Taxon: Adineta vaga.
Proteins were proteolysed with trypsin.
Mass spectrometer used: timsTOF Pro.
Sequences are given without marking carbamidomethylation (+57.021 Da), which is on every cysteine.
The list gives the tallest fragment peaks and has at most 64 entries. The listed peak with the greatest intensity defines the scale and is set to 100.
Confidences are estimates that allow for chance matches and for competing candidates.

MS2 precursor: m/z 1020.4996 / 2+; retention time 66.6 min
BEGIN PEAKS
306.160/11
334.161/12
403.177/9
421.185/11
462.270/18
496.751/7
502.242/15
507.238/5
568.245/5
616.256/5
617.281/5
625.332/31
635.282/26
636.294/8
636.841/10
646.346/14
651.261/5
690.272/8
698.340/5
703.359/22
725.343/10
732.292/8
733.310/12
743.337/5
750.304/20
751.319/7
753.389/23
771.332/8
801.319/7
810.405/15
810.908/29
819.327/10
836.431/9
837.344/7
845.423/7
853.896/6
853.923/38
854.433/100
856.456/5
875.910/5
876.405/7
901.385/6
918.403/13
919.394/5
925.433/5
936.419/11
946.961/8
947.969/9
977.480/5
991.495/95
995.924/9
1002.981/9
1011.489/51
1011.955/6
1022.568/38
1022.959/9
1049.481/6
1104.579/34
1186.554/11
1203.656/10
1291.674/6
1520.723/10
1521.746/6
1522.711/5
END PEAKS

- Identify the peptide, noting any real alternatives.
  FWSVDDSVIHTQYSSLR [99%]

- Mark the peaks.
  306.160 [a2], 334.161 [b2], 403.177 [b3-H2O], 421.185 [b3], 462.270 [y4], 502.242 [b4-H2O], 617.281 [b5-H2O], 625.332 [y5], 635.282 [b5], 636.841 [y11-H2O++], 703.359 [y12++], 732.292 [b6-H2O], 750.304 [b6], 753.389 [y6], 810.405 [y14++], 819.327 [b7-H2O], 836.431 [y7-H2O], 837.344 [b7], 853.923 [y15++], 854.433 [y7], 918.403 [b8-H2O], 936.419 [b8], 946.961 [y16++], 991.495 [y8], 1011.489 [parent-H2O++], 1049.481 [b9], 1104.579 [y9], 1186.554 [b10], 1203.656 [y10], 1520.723 [y13]

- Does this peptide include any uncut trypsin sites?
  None.